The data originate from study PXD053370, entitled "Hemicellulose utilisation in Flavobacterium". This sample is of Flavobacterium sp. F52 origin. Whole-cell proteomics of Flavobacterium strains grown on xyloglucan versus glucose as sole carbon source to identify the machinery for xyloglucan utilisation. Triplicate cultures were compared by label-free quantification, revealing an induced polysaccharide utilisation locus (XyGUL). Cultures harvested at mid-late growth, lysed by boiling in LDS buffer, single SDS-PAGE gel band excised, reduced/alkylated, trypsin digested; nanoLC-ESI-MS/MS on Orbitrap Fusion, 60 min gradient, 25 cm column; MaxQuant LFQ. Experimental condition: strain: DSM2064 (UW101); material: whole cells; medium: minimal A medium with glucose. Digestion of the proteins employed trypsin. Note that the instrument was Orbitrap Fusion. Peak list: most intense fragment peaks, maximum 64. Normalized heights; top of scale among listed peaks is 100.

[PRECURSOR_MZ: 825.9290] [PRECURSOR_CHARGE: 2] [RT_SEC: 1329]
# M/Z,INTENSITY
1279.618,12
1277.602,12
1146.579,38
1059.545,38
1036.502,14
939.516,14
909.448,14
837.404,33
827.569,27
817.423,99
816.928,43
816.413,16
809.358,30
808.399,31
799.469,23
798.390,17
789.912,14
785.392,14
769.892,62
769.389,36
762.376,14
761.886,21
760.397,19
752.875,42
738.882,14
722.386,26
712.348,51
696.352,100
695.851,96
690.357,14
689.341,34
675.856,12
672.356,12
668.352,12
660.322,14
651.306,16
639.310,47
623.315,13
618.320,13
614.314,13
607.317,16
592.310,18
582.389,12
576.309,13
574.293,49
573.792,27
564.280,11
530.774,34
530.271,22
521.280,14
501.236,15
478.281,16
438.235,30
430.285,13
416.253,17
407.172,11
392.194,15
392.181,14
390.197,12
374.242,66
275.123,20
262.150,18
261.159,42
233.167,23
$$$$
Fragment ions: 438.24 (y3 +YQK), 712.35 (y5 +HH), 1059.55 (y8 +PLH), 530.27 (y8²⁺), 1146.58 (y9 +S), 573.79 (y9²⁺), 1277.60 (y10 +M), 639.31 (y10²⁺), 695.85 (y11²⁺ +L), 769.39 (y12²⁺ +F), 261.16 (b2 +IF), 374.24 (b3 +L), 592.31 (b5 +MS), 939.52 (b8 +PLH), 607.32 (b10²⁺ +HH), 752.88 (b12²⁺ +YQ), 233.17 (a2), 816.93 (precursor-H2O²⁺), 817.42 (precursor-NH3²⁺), 275.12 (int(HH)), 696.35 (y11²⁺ M+1), 769.89 (y12²⁺ M+1)
Assignment: IFLMSPLHHHYQK
Est. probability: 99%
Other possibilities: none close
Modifications: none
Theoretical neutral mass: 1649.8501 Da
Matched intensity: 55%
Cleavages seen: 8 of 12
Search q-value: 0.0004
Order taken from the database: P6-H8, Y11-Q12